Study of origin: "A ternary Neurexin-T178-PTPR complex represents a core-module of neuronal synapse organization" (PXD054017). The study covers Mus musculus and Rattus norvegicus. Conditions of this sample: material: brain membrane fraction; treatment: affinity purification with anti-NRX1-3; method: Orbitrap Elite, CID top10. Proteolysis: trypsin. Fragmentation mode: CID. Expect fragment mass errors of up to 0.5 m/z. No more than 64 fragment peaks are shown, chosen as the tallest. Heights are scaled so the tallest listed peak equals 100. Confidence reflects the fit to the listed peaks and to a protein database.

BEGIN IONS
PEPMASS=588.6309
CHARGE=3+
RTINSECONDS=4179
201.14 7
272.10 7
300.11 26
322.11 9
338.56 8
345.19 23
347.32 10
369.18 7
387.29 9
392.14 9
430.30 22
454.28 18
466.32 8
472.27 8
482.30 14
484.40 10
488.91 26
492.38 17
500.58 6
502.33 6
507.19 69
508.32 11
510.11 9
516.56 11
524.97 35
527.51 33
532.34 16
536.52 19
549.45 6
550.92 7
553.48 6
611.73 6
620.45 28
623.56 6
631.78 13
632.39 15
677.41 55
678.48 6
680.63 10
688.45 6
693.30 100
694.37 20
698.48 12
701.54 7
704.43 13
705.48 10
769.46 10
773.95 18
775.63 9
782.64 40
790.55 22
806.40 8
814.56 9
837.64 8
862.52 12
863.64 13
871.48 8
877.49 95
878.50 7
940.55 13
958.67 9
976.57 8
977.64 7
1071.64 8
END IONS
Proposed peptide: SLTSITLAGNLWDC[Carbamidomethyl]GR - 0.99
Precursor error: +2.1 ppm
Intensity explained: 42%
Bonds covered: 7 of 15
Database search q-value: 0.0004
Stretches of unproven order: S1-L2, T3-I5, T6-L7, A8-N10, C14-R16
Fragment matches: 392.14 [y3 +C[Carbamidomethyl]GR], 507.19 [y4 +D], 693.30 [y5 +W], 347.32 [y5²⁺], 806.40 [y6 +L], 524.97 [y9²⁺ +AGN], 631.78 [y11²⁺ +TL], 782.64 [y14²⁺ +TSI], 201.14 [b2 +SL], 502.33 [b5 +TSI], 958.67 [b10], 1071.64 [b11 +L], 536.52 [b11²⁺], 698.48 [b7-H2O], 769.46 [b8-H2O], 940.55 [b10-H2O], 527.51 [b11-H2O²⁺], 620.45 [b12-H2O²⁺], 508.32 [y4 M+1], 694.37 [y5 M+1]